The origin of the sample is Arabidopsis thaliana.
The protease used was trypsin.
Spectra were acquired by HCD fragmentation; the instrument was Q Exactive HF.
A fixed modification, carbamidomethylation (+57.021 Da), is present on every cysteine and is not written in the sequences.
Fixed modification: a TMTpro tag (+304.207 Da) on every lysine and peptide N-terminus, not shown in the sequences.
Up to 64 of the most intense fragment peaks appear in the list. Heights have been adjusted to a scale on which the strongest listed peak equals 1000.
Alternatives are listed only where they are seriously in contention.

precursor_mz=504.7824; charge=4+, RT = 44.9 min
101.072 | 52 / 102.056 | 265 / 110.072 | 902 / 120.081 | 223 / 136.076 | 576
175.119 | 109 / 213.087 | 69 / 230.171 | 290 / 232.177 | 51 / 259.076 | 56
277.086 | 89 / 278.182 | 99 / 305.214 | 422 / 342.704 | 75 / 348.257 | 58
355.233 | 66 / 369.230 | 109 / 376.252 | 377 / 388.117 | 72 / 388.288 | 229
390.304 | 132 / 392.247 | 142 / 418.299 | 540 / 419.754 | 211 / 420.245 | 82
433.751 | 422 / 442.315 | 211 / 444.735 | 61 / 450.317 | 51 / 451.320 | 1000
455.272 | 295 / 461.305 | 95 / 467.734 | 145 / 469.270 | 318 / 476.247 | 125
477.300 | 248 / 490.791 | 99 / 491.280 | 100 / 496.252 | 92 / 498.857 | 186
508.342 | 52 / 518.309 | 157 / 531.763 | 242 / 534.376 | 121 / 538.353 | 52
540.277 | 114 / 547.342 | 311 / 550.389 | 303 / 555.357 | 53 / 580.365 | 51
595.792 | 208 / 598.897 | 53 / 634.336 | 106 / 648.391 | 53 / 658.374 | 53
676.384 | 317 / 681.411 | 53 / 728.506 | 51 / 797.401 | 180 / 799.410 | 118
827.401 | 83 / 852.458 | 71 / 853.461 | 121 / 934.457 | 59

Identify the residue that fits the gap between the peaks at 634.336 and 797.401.
Difference 163.065, in line with tyrosine (Y) (residue mass 163.063).

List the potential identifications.
AEEYHQQYLVK
Confidence in the match: 0.99

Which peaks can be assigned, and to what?
101.072 [immonium Q]; 102.056 [immonium E]; 110.072 [immonium H]; 136.076 [immonium Y]; 305.214 [intact tag]; 348.257 [a1+]; 376.252 [b1+]; 451.320 [y1+]; 467.734 [b5++]; 477.300 [a2+]; 531.763 [b6++]; 550.389 [y2+]; 595.792 [b7++]; 634.336 [b3+]; 797.401 [b4+]; 934.457 [b5+]

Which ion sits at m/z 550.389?
The peak at m/z 550.389 is y2+: the last 2 residues (VK), charge 1+.

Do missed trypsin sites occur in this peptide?
None were missed.

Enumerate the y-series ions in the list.
y1 and y2.